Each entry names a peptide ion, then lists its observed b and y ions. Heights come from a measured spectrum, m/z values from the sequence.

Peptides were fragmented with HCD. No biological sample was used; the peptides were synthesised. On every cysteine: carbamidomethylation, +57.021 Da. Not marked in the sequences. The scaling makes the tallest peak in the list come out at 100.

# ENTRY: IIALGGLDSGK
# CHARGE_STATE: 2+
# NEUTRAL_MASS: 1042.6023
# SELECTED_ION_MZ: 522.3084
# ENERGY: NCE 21
Ion m/z, Abundance %, ion
147.1128, 1, y1
204.1343, 1, y2
227.1754, 58, b2
291.1663, 2, y3
298.2125, 27, b3
373.7058, 1, y8++
406.1932, 1, y4
409.2243, 4, y9++
411.2966, 10, b4
465.7664, 3, y10++
468.3181, 3, b5
519.2773, 1, y5
525.3395, 1, b6
576.2988, 7, y6
633.3203, 38, y7
638.4236, 1, b7
746.4043, 18, y8
753.4505, 1, b8
817.4414, 100, y9
840.4825, 1, b9
930.5255, 4, y10

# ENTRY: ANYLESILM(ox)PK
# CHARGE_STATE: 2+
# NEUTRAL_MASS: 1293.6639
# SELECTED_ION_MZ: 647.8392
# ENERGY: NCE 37
Ion m/z, Abundance %, ion
147.1128, 15, y1
186.0873, 100, b2
244.1656, 66, y2
349.1506, 37, b3
391.2010, 31, y3
504.2850, 18, y4
617.3691, 8, y5
704.4011, 24, y6
833.4437, 27, y7
946.5278, 17, y8
1109.5911, 4, y9

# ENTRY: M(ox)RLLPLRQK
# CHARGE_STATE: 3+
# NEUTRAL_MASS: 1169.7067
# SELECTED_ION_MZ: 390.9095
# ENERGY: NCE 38
Ion m/z, Abundance %, ion
147.1128, 11, y1
152.5755, 6, b2++
209.1176, 5, b3++
275.1714, 4, y2
304.1438, 90, b2
321.2083, 15, y5++
417.2278, 74, b3
431.2725, 33, y3
448.7786, 2, b7++
530.3119, 36, b4
544.3566, 55, y4
641.4093, 100, y5
754.4934, 1, y6

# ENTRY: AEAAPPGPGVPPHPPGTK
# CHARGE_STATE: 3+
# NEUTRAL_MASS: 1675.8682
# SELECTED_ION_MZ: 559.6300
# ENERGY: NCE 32
Ion m/z, Abundance %, ion
147.1128, 9, y1
201.0870, 33, b2
248.1605, 2, y2
250.1474, 1, y5++
272.1241, 44, b3
305.1819, 1, y3
318.6768, 1, y6++
343.1612, 9, b4
402.2347, 5, y4
415.7296, 7, y8++
440.2140, 1, b5
499.2875, 36, y5
542.3009, 3, y11++
570.8116, 2, y12++
594.2882, 2, b7
619.3380, 12, y13++
636.3464, 2, y6
667.8644, 100, y14++
703.3830, 2, y15++
733.3992, 2, y7
748.3624, 1, b9
830.4519, 22, y8
1083.5946, 2, y11
1140.6160, 3, y12
1237.6688, 3, y13